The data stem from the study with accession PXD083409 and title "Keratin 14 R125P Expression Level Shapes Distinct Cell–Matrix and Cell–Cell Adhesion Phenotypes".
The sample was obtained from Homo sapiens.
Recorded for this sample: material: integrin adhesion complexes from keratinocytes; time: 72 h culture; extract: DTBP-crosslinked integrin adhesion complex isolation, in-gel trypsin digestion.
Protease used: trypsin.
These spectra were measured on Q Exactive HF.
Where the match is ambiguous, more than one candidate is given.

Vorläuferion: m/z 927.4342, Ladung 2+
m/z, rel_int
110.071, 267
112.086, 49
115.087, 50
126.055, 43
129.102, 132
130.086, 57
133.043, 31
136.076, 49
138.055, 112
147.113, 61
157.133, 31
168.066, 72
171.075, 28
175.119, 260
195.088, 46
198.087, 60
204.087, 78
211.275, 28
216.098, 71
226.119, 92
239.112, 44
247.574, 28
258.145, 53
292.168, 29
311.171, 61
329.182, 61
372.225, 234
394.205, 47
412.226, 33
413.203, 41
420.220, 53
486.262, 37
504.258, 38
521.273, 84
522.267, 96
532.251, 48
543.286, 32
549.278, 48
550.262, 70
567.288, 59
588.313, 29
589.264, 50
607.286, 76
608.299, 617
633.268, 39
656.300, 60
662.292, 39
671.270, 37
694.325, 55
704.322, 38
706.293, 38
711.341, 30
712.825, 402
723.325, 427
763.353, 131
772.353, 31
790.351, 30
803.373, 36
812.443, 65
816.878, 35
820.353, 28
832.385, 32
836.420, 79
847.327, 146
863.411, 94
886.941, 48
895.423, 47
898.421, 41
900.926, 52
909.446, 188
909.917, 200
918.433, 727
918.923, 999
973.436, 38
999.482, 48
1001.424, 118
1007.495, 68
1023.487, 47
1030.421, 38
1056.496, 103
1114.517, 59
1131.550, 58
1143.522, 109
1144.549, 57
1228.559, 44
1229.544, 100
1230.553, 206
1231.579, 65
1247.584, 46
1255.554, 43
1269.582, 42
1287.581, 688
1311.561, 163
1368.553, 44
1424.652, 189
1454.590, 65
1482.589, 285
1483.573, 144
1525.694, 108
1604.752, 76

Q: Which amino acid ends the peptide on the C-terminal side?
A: R (arginine).

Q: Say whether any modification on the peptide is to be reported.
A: Affirmative: deamidation on N12.

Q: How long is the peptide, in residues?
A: Its length is 18 residues.

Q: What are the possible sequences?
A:
* QSLTHGSSGYIN(deam)STGSTR (99%)

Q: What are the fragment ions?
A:
175.119 y1
420.220 y4
521.273 y5
608.299 y6
723.325 y7
836.420 y8
999.482 y9
1056.496 y10
1143.522 y11
1230.553 y12
1287.581 y13
1424.652 y14
712.825 y14(2+)
1525.694 y15
763.353 y15(2+)
863.411 y17(2+)
216.098 b2
329.182 b3
567.288 b5
711.341 b7
1131.550 b11
706.293 y7-NH3
1269.582 y13-H2O
704.322 y14-NH3(2+)
198.087 b2-H2O
311.171 b3-H2O
412.226 b4-H2O
413.203 b4-NH3
549.278 b5-H2O
550.262 b5-NH3
607.286 b6-NH3
694.325 b7-NH3
1001.424 b10-NH3
1114.517 b11-NH3
1228.559 b12-H2O
1229.544 b12-NH3
918.433 p-H2O(2+)
918.923 p-NH3(2+)
195.088 internal HG
239.112 internal TH
110.071 Imm-H
112.086 Imm-R-NH3
136.076 Imm-Y

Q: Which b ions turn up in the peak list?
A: b2, b3, b5, b7 and b11.

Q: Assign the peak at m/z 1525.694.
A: m/z 1525.694: y15, the last 15 residues (THGSSGYINSTGSTR), charge 1+.

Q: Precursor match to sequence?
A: With a calculated m/z of 927.4348, the error comes to -0.7 ppm.

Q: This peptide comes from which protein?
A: Collagen alpha-1(XVII) chain (COL17A1, Q9UMD9), residues 55 to 72.